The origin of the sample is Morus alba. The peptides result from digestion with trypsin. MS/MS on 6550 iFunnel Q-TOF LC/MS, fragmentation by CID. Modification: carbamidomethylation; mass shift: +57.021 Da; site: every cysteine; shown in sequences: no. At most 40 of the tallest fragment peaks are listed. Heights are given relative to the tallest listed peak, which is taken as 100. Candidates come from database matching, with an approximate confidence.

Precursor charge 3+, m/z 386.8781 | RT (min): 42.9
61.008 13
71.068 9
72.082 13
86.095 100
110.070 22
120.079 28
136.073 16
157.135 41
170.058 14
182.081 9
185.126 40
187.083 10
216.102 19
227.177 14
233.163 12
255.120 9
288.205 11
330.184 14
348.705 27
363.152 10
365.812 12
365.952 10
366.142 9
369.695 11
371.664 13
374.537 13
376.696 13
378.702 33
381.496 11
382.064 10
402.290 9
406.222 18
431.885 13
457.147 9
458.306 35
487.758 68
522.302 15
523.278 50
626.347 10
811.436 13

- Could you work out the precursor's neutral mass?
  Taking the proton mass 1.00728 off the m/z and then multiplying by 3 gives 1157.612 Da.

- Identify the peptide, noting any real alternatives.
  {"LAYDTHGIIR": 0.90}

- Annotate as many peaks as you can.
  86.095 immonium L/I, 110.070 immonium H, 136.073 immonium Y, 157.135 a(2), 185.126 b(2), 288.205 y(2), 330.184 b(3)-H2O, 348.705 y(6)++, 406.222 y(7)++, 458.306 y(4), 487.758 y(8)++, 523.278 y(9)++, 811.436 y(7)

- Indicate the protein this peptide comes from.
  transaldolase (L484_019027, W9RGJ1, Morus notabilis), residues 168 to 177.

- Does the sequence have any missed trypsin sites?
  The peptide contains none.